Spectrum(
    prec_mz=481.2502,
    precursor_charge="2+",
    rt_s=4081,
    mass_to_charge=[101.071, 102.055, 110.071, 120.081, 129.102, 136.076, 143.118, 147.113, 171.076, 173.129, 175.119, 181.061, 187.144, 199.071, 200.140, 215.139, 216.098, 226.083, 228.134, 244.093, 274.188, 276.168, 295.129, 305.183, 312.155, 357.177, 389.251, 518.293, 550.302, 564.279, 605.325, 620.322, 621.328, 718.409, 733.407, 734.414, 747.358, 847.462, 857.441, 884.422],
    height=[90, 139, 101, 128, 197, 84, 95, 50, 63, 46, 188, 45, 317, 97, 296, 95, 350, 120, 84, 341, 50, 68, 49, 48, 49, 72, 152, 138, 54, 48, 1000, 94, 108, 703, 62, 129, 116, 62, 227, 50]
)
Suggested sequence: NEISELTR (prob. 0.99)
Molecular formula: C39H68N12O16 | Calculated monoisotopic mass: 960.4876 Da | Precursor mass error: -1.8 ppm | Explained intensity: 59% | Bonds covered: 6 of 7 | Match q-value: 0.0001 | Neutral mass: 960.486 Da
Assigned peaks:
175.119 → y1
276.168 → y2
389.251 → y3
518.293 → y4
605.325 → y5
718.409 → y6
244.093 → b2
357.177 → b3
226.083 → b2-H2O
216.098 → a2
187.144 → internal LT-CO
215.139 → internal LT
102.055 → imm(E)

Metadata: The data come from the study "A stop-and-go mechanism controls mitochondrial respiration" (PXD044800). The sample comes from Saccharomyces cerevisiae. Experimental condition: material: mitochondria. Digestion: trypsin. Mass spectrometer used: Orbitrap Exploris 480.